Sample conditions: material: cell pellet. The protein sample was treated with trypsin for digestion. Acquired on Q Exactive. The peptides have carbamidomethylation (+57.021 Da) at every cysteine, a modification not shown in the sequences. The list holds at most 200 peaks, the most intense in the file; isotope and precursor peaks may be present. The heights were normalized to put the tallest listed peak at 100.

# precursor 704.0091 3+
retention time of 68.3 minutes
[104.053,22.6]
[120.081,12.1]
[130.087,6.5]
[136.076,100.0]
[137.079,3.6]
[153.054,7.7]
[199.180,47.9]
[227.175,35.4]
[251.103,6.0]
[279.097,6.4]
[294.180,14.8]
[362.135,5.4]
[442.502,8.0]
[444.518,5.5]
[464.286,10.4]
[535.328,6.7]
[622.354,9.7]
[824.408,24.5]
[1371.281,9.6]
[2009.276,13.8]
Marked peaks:
* 104.053 = immonium M
* 120.081 = immonium F
* 130.087 = y1-NH3
* 136.076 = immonium Y
* 137.079 = immonium Y M+1
* 199.180 = a2
* 227.175 = b2
* 251.103 = int YD-CO
* 279.097 = int YD
* 294.180 = y2
* 464.286 = y4
* 535.328 = y5
* 622.354 = y6
* 824.408 = y8
Best hit: IIVYDTTMDYASDSAGLFK
Reliability: 90%
PTMs: none
Formula: C95H144N20O32S
Bond coverage: 6 of 18
Protein match: ABC transporter substrate-binding protein PnrA-like domain-containing protein (HMPREF9195_01189, A0AA87NRV4)
Residues: 115-133
Observed mass: 2109.005 Da
Order not fixed by the main ion series: V3-A11, S12-D13, G16-L17, F18-K19